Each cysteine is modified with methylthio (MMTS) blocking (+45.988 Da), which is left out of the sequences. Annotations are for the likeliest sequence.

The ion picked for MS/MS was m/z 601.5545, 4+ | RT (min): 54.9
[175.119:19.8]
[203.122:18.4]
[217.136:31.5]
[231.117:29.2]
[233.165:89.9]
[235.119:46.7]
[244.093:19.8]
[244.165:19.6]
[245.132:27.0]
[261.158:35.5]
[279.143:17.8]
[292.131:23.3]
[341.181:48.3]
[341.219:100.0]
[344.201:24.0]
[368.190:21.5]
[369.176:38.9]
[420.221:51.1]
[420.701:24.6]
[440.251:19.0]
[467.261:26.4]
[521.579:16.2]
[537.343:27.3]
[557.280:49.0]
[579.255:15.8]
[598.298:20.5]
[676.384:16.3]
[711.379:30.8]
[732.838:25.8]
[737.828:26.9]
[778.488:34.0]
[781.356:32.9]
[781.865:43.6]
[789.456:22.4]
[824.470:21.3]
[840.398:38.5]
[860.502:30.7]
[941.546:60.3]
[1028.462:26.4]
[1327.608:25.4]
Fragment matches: 420.22 y4, 557.28 y5, 781.87 y15²⁺ isotope, 369.18 b4-NH3, 840.40 y8, 781.36 y15²⁺, 467.26 b5-H2O, 1028.46 y10, 732.84 y14²⁺, 1327.61 y13, 420.70 y8²⁺, 344.20 int(LVM), 368.19 b4-H2O, 824.47 b8-H2O, 598.30 b6-H2O, 175.12 y1, 279.14 y5²⁺, 579.26 y11²⁺
Shortlist: {"QSGLVMLLPHGLEGMGPEHSSAR": "90%"}
Formula: C102H167N31O32S2
Precursor error: +2.2 ppm
Explained intensity: 40%
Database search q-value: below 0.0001
Protein: 2-oxoglutarate dehydrogenase complex component E1 (LOC103513217, A0A3Q0J1F0)
Protein's organism: Diaphorina citri

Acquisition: Sample: Diaphorina citri. The proteins underwent trypsin digestion. Acquired on Q Exactive.